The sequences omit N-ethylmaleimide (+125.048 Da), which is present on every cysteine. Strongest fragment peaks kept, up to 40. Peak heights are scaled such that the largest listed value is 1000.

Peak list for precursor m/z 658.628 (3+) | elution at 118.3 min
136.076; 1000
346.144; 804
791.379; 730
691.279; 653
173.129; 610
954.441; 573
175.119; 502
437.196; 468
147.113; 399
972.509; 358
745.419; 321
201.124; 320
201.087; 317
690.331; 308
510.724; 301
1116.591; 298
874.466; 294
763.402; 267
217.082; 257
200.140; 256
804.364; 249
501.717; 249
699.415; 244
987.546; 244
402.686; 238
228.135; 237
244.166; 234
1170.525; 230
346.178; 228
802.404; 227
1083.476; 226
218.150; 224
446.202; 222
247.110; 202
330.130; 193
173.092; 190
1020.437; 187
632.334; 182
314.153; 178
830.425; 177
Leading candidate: HSHDVDLSEYTDELDAK (confident)
PTMs: none | Formula: C83H124N22O34 | Intensity explained: 60% | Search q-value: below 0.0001 | From protein: Protein kintoun (Nop17l, Q0E9G3) | Taxon: Drosophila melanogaster | Residues whose order the peaks leave open: H1-D6, D12-D15
Peak identities: imm(Y) = 136.076 | y1 = 147.113 | y2-18 = 200.140 | y2-17 = 201.124 | internal SE = 217.082 | y2 = 218.150 | internal DVD = 330.130 | b6^2 = 346.144 | b7^2 = 402.686 | b8-18^2 = 437.196 | b8^2 = 446.202 | b9-18^2 = 501.717 | b9^2 = 510.724 | y6 = 690.331 | b6 = 691.279 | y7 = 791.379 | b7 = 804.364 | y8 = 954.441 | b9 = 1020.437 | y9 = 1083.476 | y10 = 1170.525

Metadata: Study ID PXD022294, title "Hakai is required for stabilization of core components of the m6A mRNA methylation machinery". The sample was prepared from Drosophila melanogaster. Sample conditions: strain: S2R+; material: cells; genotype: control knockdown (lacZ dsRNA). The protease used was trypsin. Which instrument and fragmentation? Q Exactive Plus and HCD.